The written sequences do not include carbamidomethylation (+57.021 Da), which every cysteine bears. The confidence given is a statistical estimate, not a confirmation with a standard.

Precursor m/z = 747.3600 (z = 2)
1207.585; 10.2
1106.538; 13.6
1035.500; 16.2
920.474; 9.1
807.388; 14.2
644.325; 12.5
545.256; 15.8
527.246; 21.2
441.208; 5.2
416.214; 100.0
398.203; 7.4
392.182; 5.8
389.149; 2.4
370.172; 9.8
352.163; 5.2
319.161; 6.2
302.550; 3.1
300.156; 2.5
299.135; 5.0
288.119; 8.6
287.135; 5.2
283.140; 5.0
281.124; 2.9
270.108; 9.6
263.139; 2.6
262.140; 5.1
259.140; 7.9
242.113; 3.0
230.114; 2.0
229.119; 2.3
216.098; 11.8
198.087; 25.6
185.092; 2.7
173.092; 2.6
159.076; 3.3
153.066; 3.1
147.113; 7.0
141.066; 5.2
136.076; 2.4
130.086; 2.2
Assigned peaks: y1 (147.113) | y2 (262.140) | y3 (319.161) | y4 (416.214) | y5 (545.256) | y6 (644.325) | y7 (807.388) | y8 (920.474) | y9 (1035.500) | y10 (1106.538) | y11 (1207.585) | b2 (159.076) | b3 (216.098) | b4 (287.135) | y1-NH3 (130.086) | y4-H2O (398.203) | y5-H2O (527.246) | b2-H2O (141.066) | b3-H2O (198.087) | b5-H2O (370.172) | b6-H2O (441.208) | a4 (259.140) | int. AT (173.092) | int. DL (229.119) | int. GAT (230.114) | int. YV (263.139) | int. PGD (270.108) | int. TAD (288.119) | int. ADL (300.156) | int. DLY (392.182) | immonium Y (136.076)
Call: ASGATADLYVEPGDK
Probability: 0.99
Also possible: none close
Modified residues: none; Chemical formula: C64H100N16O25; Calculated monoisotopic mass: 1492.7046 Da; Precursor error: +0.6 ppm; Explained intensity: 92%; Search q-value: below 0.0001; Taxon: Cajanus cajan; Order not fixed by the main ion series: A1-S2

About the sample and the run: The origin of the sample is Cajanus cajan. Sample details: material: leaf. The enzyme used for digestion was trypsin. MS instrument: Q Exactive HF.